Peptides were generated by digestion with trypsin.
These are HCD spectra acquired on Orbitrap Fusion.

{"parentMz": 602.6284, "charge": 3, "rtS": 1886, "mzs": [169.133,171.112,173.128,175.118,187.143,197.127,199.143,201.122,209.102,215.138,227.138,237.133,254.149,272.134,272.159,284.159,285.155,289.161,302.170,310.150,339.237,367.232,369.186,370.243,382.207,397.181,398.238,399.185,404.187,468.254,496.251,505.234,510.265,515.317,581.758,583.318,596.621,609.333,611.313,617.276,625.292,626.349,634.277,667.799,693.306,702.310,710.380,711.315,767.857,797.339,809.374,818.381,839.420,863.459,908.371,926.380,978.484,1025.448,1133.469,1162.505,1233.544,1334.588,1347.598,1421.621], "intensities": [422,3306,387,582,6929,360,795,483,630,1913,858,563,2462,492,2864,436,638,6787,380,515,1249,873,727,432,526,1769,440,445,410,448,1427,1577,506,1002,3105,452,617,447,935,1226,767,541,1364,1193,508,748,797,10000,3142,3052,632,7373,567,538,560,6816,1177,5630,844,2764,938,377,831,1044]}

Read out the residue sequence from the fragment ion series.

Precursor neutral mass is 1804.863 Da (m/z 602.6284, charge state 3+).

y series, read from the C-terminus, starting from water plus a proton (19.018):
y1 175.118: +156.100 = R
y2 289.161: +114.043 = N
y3 404.187: +115.026 = D
y4 505.234: +101.047 = T
y5 634.277: +129.043 = E
y6 797.339: +163.062 = Y
y7 926.380: +129.041 = E
y8 1025.448: +99.068 = V
y9 1162.505: +137.057 = H
y10 1233.544: +71.039 = A
y11 1334.588: +101.044 = T
y12 1421.621: +87.033 = S
Last y ion to MH+: 384.25 = unidentified residues

We read the b series from the N-terminus, starting from a proton (1.007):
b2 171.112: +170.105 = possibly A + V, or G + L/I (order not shown)
b3 272.159: +101.047 = T

The complement of y 1421.621 lies 113.10 from b 272.159: L/I

These steps get as far as <170.105>TLSTAHVEYETDNR, leaving the gaps open. Mass does not tell L from I, so L stands for either.

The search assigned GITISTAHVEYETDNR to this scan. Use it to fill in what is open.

170.105 Da is GI, whose residues add up to 170.106.
Peptide mass: 1804.859 Da (calculated).

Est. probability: 99%
Identified fragments: y1 at 175.118, y2 at 289.161, y3 at 404.187, y4 at 505.234, y5 at 634.277, y6 at 797.339, y7 at 926.380, y8 at 1025.448, y9 at 1162.505, y9++ at 581.758, y10 at 1233.544, y10++ at 617.276, y11 at 1334.588, y11++ at 667.799, y12 at 1421.621, y12++ at 711.315, y13++ at 767.857, y14++ at 818.381, b2 at 171.112, b3 at 272.159, y2-NH3 at 272.134, y7-H2O at 908.371, y12-H2O++ at 702.310, y14-H2O++ at 809.374, b3-H2O at 254.149, b4-H2O at 367.232, b7-H2O at 626.349, b8-H2O++ at 382.207, precursor-H2O+++ at 596.621, internal IS-CO at 173.128, internal IT-CO at 187.143, internal IT-H2O at 197.127, internal IS at 201.122, internal AH at 209.102, internal IT at 215.138, internal HV at 237.133, internal TIS-H2O at 284.159, internal TIS at 302.170, internal TAH at 310.150, internal STAH at 397.181